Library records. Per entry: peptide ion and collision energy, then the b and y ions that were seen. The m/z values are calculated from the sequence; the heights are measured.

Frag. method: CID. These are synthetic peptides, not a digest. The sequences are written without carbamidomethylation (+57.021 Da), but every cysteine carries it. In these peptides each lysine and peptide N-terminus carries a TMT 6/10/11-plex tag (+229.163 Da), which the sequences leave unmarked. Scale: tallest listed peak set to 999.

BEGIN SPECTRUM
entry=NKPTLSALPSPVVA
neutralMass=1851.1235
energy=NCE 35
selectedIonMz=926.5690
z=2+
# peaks
385.245 <60> (y4)
569.329 <250> (y6)
585.866 <250> (b7++)
642.408 <669> (b8++)
682.413 <50> (y7)
690.934 <50> (b9++)
701.471 <60> (b2)
734.450 <410> (b10++)
782.977 <20> (b11++)
832.511 <679> (b12++)
882.045 <839> (b13++)
899.571 <20> (b4)
1012.656 <50> (b5)
1099.688 <50> (b6)
1151.667 <20> (y12)
1170.725 <150> (b7)
1283.809 <999> (b8)
1467.894 <120> (b10)
1508.925 <10> (y13)
END SPECTRUM

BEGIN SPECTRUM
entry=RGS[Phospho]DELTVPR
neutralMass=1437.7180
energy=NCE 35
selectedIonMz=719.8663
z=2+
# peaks
272.172 <609> (y2)
357.711 <20> (y6++)
371.240 <390> (y3)
386.271 <230> (b1)
415.224 <60> (y7++)
427.684 <30> (b5++)
443.293 <230> (b2)
472.288 <330> (y4)
484.226 <10> (b6++)
498.724 <40> (y8++)
527.234 <40> (y9++)
534.750 <30> (b7++)
584.284 <170> (b8++)
585.372 <999> (y5)
610.291 <210> (b3)
632.810 <140> (b9++)
714.414 <519> (y6)
725.318 <240> (b4)
829.441 <450> (y7)
854.361 <280> (b5)
967.445 <130> (b6)
996.440 <70> (y8)
1053.461 <160> (y9)
1068.492 <100> (b7)
1167.561 <360> (b8)
1264.614 <70> (b9)
END SPECTRUM

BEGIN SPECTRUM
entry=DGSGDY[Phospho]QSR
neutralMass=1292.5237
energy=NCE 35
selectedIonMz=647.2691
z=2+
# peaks
262.151 <60> (y2)
345.197 <629> (b1)
374.637 <40> (y5++)
390.210 <30> (y3)
402.219 <100> (b2)
403.147 <30> (y6++)
446.663 <30> (y7++)
475.174 <40> (y8++)
489.251 <240> (b3)
546.272 <330> (b4)
633.239 <999> (y4)
661.299 <809> (b5)
748.266 <50> (y5)
805.288 <300> (y6)
892.320 <80> (y7)
904.329 <100> (b6)
949.341 <699> (y8)
1032.387 <180> (b7)
1119.419 <190> (b8)
END SPECTRUM

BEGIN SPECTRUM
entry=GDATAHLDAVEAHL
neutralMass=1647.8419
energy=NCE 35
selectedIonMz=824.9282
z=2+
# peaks
269.161 <60> (y2)
340.198 <50> (y3)
377.690 <90> (y7++)
402.219 <150> (b2)
448.245 <10> (b7++)
469.241 <80> (y4)
473.256 <90> (b3)
502.762 <40> (y9++)
505.759 <110> (b8++)
538.280 <20> (y10++)
541.277 <190> (b9++)
568.309 <60> (y5)
574.303 <70> (b4)
588.804 <130> (y11++)
590.812 <190> (b10++)
624.323 <20> (y12++)
639.346 <150> (y6)
645.341 <80> (b5)
655.333 <340> (b11++)
681.836 <50> (y13++)
690.852 <400> (b12++)
754.373 <160> (y7)
759.381 <999> (b13++)
782.399 <150> (b6)
867.457 <30> (y8)
895.484 <60> (b7)
1004.516 <10> (y9)
1010.510 <180> (b8)
1075.553 <20> (y10)
1081.548 <80> (b9)
1176.601 <30> (y11)
1180.616 <160> (b10)
1247.638 <80> (y12)
1309.659 <160> (b11)
1362.665 <10> (y13)
1380.696 <180> (b12)
END SPECTRUM

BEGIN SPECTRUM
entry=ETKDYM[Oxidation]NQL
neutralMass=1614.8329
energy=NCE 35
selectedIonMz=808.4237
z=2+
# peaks
359.213 <111> (b1)
374.203 <50> (y3)
460.260 <40> (b2)
466.776 <999> (b4++)
521.239 <20> (y4)
548.308 <141> (b5++)
621.826 <172> (b6++)
678.847 <383> (b7++)
684.302 <182> (y5)
742.876 <797> (b8++)
799.329 <787> (y6)
817.518 <50> (b3)
932.545 <949> (b4)
1095.609 <101> (b5)
1156.587 <30> (y7)
1242.644 <61> (b6)
1257.635 <101> (y8)
1356.687 <30> (b7)
END SPECTRUM